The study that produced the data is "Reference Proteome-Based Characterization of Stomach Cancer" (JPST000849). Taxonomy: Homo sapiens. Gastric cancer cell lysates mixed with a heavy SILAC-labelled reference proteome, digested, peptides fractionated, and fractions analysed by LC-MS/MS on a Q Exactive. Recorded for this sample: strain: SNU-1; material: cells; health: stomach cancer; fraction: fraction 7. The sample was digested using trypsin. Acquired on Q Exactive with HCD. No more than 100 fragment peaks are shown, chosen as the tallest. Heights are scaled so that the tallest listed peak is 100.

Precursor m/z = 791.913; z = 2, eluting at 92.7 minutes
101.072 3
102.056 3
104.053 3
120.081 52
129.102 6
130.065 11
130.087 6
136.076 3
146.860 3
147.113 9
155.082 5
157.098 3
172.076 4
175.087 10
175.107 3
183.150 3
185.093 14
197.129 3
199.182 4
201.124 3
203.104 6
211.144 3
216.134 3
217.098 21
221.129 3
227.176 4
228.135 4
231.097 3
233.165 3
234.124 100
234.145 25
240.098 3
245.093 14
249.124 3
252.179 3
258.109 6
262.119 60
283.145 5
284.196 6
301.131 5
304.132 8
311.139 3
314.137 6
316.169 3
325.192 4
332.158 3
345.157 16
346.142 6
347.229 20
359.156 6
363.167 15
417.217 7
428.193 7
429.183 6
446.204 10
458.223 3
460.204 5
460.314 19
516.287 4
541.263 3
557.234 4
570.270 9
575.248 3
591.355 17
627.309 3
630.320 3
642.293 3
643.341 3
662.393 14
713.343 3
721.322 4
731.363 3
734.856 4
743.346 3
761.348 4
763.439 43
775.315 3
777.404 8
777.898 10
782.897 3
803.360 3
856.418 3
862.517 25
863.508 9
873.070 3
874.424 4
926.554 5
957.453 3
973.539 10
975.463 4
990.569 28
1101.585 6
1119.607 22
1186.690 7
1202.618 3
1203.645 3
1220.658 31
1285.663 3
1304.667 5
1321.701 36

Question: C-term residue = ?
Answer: K, that is, lysine.

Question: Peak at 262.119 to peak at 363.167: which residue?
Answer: The gap comes to 101.048. The residue that fits is threonine (T), residue mass 101.048.

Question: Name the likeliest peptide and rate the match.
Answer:
1. NFTTEQVTAMLLSK (0.99)

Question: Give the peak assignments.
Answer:
  101.072 Q immonium
  102.056 E immonium
  104.053 M immonium
  120.081 F immonium
  129.102 y(1)-H2O
  130.087 y(1)-NH3
  147.113 y(1)
  175.107 int TT-CO
  185.093 int TT-H2O
  199.182 int LL-CO
  201.124 int VT
  203.104 int TT
  216.134 y(2)-H2O
  221.129 int FT-CO
  227.176 int LL
  228.135 int QV
  231.097 int TE
  234.124 a(2)
  234.145 y(2)
  240.098 int EQ-H2O
  245.093 b(2)-NH3
  249.124 int FT
  258.109 int EQ
  262.119 b(2)
  304.132 int TAM
  316.169 int AML
  345.157 b(3)-H2O
  346.142 b(3)-NH3
  347.229 y(3)
  359.156 int TEQ
  363.167 b(3)
  417.217 int TAML
  446.204 b(4)-H2O
  458.223 int TEQV
  460.204 int TTEQ
  460.314 y(4)
  575.248 b(5)-H2O
  591.355 y(5)
  662.393 y(6)
  721.322 b(6)
  763.439 y(7)
  803.360 b(7)-NH3
  862.517 y(8)
  973.539 y(9)-NH3
  990.569 y(9)
  1119.607 y(10)
  1203.645 y(11)-NH3
  1220.658 y(11)
  1304.667 y(12)-NH3
  1321.701 y(12)